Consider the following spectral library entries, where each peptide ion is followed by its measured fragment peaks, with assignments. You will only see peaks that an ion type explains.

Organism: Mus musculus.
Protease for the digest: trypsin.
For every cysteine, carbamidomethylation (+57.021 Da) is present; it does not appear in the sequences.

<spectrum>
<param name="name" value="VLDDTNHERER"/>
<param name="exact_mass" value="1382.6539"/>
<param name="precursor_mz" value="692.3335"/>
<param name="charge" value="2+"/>
<mz_values>112.087 175.119 185.165 213.160 286.149 304.159 363.686 420.707 443.233 460.262 462.225 462.717 471.231 519.737 520.231 528.744 572.277 577.744 586.257 634.283 642.800 683.328 683.820 709.336 823.380 924.411 1154.483 1181.557 1209.547</mz_values>
<intensity_values>5 36 22 7 4 6 5 5 5 11 4 9 100 5 14 74 5 11 12 10 11 24 62 6 5 10 11 5 11</intensity_values>
<ion>"imm(R-17)" "y1" "a2" "b2" "y2-18" "y2" "y5^2" "y6^2" "y3-17" "y3" "y7-18^2" "y7-17^2" "y7^2" "y8-18^2" "y8-17^2" "y8^2" "y4-17" "y9-17^2" "y9^2" "y10-17^2" "y10^2" "precursor-18^2" "precursor-17^2" "y5-17" "y6-17" "b8" "y9-17" "a10" "b10"</ion>
</spectrum>
Match probability: 99%